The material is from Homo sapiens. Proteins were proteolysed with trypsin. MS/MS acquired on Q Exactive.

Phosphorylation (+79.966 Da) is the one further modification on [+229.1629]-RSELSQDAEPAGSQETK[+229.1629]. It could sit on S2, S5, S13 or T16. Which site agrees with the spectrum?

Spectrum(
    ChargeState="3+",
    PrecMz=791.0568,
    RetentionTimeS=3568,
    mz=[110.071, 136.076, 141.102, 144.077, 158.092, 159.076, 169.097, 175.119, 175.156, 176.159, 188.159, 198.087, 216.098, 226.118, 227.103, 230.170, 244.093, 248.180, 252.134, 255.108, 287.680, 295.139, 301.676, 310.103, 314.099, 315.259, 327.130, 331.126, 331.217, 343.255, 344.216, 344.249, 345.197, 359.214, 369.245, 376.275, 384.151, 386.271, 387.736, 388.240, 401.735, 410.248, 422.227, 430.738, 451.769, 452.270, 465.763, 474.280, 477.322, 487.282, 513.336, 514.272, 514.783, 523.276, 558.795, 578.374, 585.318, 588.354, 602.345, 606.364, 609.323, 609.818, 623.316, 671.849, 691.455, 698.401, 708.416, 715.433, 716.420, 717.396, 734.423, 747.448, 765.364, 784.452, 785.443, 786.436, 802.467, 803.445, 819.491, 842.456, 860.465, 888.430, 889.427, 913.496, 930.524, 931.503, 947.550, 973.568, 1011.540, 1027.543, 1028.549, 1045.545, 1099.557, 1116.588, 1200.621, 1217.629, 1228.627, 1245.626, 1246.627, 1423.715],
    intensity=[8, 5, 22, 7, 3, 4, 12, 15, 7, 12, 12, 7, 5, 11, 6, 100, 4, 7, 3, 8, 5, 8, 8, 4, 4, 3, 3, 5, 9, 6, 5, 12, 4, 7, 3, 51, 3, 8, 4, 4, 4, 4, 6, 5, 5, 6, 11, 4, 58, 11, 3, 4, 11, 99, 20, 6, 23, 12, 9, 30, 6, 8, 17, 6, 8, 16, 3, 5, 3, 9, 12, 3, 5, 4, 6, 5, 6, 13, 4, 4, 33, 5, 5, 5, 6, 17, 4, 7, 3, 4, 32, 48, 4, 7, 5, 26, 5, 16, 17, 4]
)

The site turns out to be S13: [+229.1629]-RSELSQDAEPAGS[+79.9663]QETK[+229.1629]. Fits S13, not T16: y2 at 477.322, y3 at 606.364 and y4 at 734.423. b7 2+ at 523.276, b8 2+ at 558.795 and b7 at 1045.545 will fit S13 but will not fit S5. Fits S13, not S2: b7 2+ at 523.276, b8 2+ at 558.795 and b7 at 1045.545.

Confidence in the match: near certain, 99%
Labelled peaks:
230.170,cleaved tag
523.276,b7 2+
477.322,y2
376.275,y1
1045.545,b7
860.465,y6-H3PO4
1028.549,y8-H3PO4
606.364,y3
1217.629,a9
585.318,b3-NH3
141.102,int(PA-CO)
558.795,b8 2+
1246.627,b9 isotope
931.503,y7-H3PO4
623.316,b9 2+
1245.626,b9
698.401,b4-NH3
803.445,y5-H3PO4
169.097,int(PA)
588.354,y3-H2O
734.423,y4
465.763,b6 2+
514.783,y8-H3PO4 2+
226.118,int(PAG)
717.396,y4-NH3
602.345,b3
301.676,b3 2+
386.271,b1
1116.588,b8
198.087,int(SQ-H2O)
930.524,b6
227.103,int(EP)
802.467,b5
671.849,b10 2+
331.126,int(SQD)
1228.627,y10-H3PO4
216.098,int(SQ)
430.738,y6-H3PO4 2+
913.496,b6-NH3
715.433,b4
1099.557,b8-NH3
784.452,b5-H2O
514.272,b7-H2O 2+
1027.543,b7-H2O
401.735,b5 2+
244.093,int(QD)